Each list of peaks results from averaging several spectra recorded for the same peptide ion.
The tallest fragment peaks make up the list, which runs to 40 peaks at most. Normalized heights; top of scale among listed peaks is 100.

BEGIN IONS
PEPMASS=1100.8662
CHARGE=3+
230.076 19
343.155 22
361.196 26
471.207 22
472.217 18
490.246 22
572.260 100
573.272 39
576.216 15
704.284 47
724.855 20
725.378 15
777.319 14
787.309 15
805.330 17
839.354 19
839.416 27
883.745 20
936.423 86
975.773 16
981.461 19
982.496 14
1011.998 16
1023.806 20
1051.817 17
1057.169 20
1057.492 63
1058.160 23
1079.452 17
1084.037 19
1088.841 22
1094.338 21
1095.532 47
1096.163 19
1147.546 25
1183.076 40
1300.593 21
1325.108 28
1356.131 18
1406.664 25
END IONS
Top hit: NDIQTPGLANVAATVMNLHGFEAPADYEQTL (confidence 90%)
Modifications: none | Elemental formula: C144H222N38O49S | Monoisotopic mass: 3299.5769 Da | Share of listed intensity explained: 51% | Cleavages seen: 10 of 30 | Taxon: Zea mays
Ion assignments: 361.196 (y_3), 490.246 (y_4), 839.354 (y_7), 936.423 (y_8), 230.076 (b_2), 343.155 (b_3), 471.207 (b_4), 572.260 (b_5), 839.416 (b_8), 1147.546 (b_22²⁺), 1183.076 (b_23²⁺), 1356.131 (y_26-H2O²⁺), 1406.664 (y_27-H2O²⁺), 576.216 (int PADYE), 704.284 (int PADYEQ), 573.272 (b_5 iso1)

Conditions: The biological material was derived from Zea mays. MS2 fragmentation method: CID.